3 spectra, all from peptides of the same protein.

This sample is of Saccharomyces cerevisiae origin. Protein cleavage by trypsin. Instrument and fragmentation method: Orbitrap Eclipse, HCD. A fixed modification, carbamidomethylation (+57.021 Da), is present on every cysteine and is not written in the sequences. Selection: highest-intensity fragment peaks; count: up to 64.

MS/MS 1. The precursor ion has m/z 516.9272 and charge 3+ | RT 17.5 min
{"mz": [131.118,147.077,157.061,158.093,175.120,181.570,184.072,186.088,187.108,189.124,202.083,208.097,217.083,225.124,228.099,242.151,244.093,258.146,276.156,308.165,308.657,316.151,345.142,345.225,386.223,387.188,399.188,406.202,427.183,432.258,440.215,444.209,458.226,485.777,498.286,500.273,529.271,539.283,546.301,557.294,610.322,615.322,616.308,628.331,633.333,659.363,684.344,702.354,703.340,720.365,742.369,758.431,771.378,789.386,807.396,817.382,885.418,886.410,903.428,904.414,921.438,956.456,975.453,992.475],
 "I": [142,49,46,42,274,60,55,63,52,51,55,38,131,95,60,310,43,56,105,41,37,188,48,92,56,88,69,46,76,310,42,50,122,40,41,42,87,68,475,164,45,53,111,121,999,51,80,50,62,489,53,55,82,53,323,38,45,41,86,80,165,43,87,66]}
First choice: LQTDVANSSSNSK[Acetyl]R
Confidence: 99%
Assigned peaks: y5 at 633.333, y6 at 720.365, y4 at 546.301, y7 at 807.396, b2 at 242.151, y3 at 432.258, y1 at 175.120, int(TDV) at 316.151, y8 at 921.438, b5 at 557.294, int(TD) at 217.083, b4 at 458.226, b6 at 628.331, y5-NH3 at 616.308, b2-NH3 at 225.124, y2 at 345.225, int(TDVA) at 387.188, y4-NH3 at 529.271, y9-NH3 at 975.453, y8-H2O at 903.428, y8-NH3 at 904.414, b5-H2O at 539.283, y9 at 992.475, int(AN) at 186.088, y6-NH3 at 703.340, int(SK[Acetyl]) at 258.146, int(NS) at 202.083, int(NS-H2O) at 184.072, y5-H2O at 615.322, y7-H2O at 789.386, b7 at 742.369, y6-H2O at 702.354, int(QTDV) at 444.209, int(QTD) at 345.142, b6-H2O at 610.322, y1-NH3 at 158.093, b4-H2O at 440.215, y5-H2O++ at 308.165, y5-NH3++ at 308.657

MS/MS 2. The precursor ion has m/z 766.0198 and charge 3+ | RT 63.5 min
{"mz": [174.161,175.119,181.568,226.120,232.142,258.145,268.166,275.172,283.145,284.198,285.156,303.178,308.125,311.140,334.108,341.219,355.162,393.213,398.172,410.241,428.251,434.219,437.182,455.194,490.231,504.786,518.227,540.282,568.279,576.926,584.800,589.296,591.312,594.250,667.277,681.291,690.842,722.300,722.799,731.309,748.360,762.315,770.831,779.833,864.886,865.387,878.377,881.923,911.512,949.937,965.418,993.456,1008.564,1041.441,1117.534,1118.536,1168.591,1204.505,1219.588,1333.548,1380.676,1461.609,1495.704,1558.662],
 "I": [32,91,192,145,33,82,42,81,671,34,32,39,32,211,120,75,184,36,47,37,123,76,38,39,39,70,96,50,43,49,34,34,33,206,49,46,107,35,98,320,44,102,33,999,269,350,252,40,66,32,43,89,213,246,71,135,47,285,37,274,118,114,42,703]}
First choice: FYSGIK[Acetyl]PQEYYFHCMAGR
Confidence: 99%
Assigned peaks: y12++ at 779.833, y12 at 1558.662, a2 at 283.145, y13++ 13C at 865.387, y6 at 731.309, y9 at 1204.505, y10 at 1333.548, y13++ at 864.886, y7 at 878.377, y8 at 1041.441, b2 at 311.140, y5 at 594.250, int(PQE) at 355.162, int(PQ) at 226.120, int(SGIK[Acetyl]) at 428.251, y11 at 1461.609, y11-NH3++ at 722.799, int(PQEY) at 518.227, y1 at 175.119, y16++ at 993.456, int(SGI) at 258.145, y4 at 434.219, int(GIK[Acetyl]) at 341.219, a5 at 540.282, y10++ at 667.277, b3 at 398.172, int(PQEYY) at 681.291, b5 at 568.279, int(K[Acetyl]P) at 268.166, y3 at 303.178, b4 at 455.194, b4-H2O at 437.182, y11-H2O++ at 722.300, int(IK[Acetyl]) at 284.198, y12-H2O++ at 770.831, y2 at 232.142, y15++ at 949.937, int(YSG) at 308.125

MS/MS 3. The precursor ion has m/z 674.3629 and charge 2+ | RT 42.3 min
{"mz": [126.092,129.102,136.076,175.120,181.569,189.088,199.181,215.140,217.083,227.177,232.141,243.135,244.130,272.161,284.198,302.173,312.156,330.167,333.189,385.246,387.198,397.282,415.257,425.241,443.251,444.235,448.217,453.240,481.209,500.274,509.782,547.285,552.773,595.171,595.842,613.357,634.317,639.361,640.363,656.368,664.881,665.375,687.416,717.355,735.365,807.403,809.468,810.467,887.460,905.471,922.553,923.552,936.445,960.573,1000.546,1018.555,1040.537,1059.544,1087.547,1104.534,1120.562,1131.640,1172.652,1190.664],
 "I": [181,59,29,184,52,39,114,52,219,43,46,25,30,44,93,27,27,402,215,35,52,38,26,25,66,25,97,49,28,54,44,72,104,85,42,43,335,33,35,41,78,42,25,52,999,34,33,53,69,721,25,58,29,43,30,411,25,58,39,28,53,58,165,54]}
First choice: TDILK[Acetyl]TSVDTGR
Confidence: 99%
Assigned peaks: y7 at 735.365, y8 at 905.471, y9 at 1018.555, b3 at 330.167, y6 at 634.317, b2 at 217.083, y3 at 333.189, y1 at 175.120, K(ac)-NH3 immonium at 126.092, int(IL-CO) at 199.181, y4 at 448.217, int(LK[Acetyl]) at 284.198, y5 at 547.285, y8-H2O at 887.460, b4 at 443.251, y10 at 1131.640, y7-H2O at 717.355, y8++ at 453.240, y2 at 232.141, int(K[Acetyl]T) at 272.161, y9++ at 509.782, b5 at 613.357, int(IL) at 227.177, a2 at 189.088, int(ILK[Acetyl]) at 397.282, int(LK[Acetyl]T) at 385.246, y9-H2O at 1000.546, b3-H2O at 312.156, a3 at 302.173, a4 at 415.257, y8-H2O++ at 444.235, b4-H2O at 425.241

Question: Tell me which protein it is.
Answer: DNA-directed RNA polymerase I subunit RPA190 (RPA190, P10964).